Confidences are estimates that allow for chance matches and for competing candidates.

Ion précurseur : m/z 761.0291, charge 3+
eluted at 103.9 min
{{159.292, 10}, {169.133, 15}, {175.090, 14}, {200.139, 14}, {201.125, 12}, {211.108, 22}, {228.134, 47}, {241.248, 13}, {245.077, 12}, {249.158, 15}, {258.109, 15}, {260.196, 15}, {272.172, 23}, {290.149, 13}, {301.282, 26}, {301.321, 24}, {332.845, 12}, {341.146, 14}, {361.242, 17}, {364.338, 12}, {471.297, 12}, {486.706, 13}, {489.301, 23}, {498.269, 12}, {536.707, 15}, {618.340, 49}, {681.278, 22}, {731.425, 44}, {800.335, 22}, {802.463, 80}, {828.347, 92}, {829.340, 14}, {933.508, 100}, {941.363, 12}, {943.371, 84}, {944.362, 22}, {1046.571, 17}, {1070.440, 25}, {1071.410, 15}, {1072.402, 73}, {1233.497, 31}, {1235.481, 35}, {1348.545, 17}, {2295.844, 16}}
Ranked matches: {"VQLSNDFDEYIMAIEQTIK and an aluminium ion in place of three protons (+23.958 Da), position not fixed by the fragments": "90%"}
Source protein: Complement C3 (C3, P01024)
Protein's organism: Homo sapiens
Observed mass: 2280.065 Da
Identified fragments: 260.196: y2 | 361.242: y3 | 489.301: y4 | 618.340: y5 | 731.425: y6 | 802.463: y7 | 933.508: y8 | 1046.571: y9 | 228.134: b2 | 681.278: b6 | 828.347: b7 | 943.371: b8 | 1072.402: b9 | 1235.481: b10 | 1348.545: b11 | 471.297: y4-H2O | 211.108: b2-NH3 | 200.139: a2 | 245.077: DE internal | 258.109: EQ internal

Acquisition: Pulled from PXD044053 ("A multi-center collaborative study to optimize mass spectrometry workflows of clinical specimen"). Source species: Homo sapiens. Digestion: trypsin. Method used for fragmentation: HCD.